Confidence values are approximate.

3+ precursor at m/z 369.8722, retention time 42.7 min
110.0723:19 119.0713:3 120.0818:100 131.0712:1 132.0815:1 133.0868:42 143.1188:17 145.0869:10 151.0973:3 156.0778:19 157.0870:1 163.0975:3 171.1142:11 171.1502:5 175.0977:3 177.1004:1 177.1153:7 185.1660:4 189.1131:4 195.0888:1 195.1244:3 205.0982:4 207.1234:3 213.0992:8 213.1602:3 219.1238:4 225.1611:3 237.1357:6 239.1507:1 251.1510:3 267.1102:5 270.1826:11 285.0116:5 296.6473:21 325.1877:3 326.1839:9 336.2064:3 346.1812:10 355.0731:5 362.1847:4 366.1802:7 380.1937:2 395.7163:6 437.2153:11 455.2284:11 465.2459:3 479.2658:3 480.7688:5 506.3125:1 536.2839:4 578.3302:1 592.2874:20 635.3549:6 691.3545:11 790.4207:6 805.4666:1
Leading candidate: FGIVVHELGH
Confidence: confident
Competing matches: n/a
Theoretical neutral mass: 1106.5873 Da
Precursor mass error: +6.8 ppm
Intensity explained: 73%
Cleavages seen: 9 of 9
Neutral mass: 1106.595 Da
Order taken from the database: none
Fragment ions:
y1 156.0778
y2 213.0992
y3 326.1839
y4 455.2284
y5 592.2874
y5++ 296.6473
y6 691.3545
y6++ 346.1812
y7 790.4207
y7++ 395.7163
y9++ 480.7688
b2 205.0982
y2-H2O 195.0888
y4-H2O 437.2153
a2 177.1004
internal GI-CO 143.1188
internal GI 171.1142
internal IV-CO 185.1660
internal IV 213.1602
internal VH 237.1357
internal HE 267.1102
internal GIV 270.1826
internal VVH 336.2064
internal HEL-H2O 362.1847
internal VHE 366.1802
internal HEL 380.1937
internal VVHE 465.2459
internal VHEL 479.2658
immonium H 110.0723
immonium F 120.0818

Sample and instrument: Biological source: Homo sapiens. For these spectra the fragmentation method was HCD.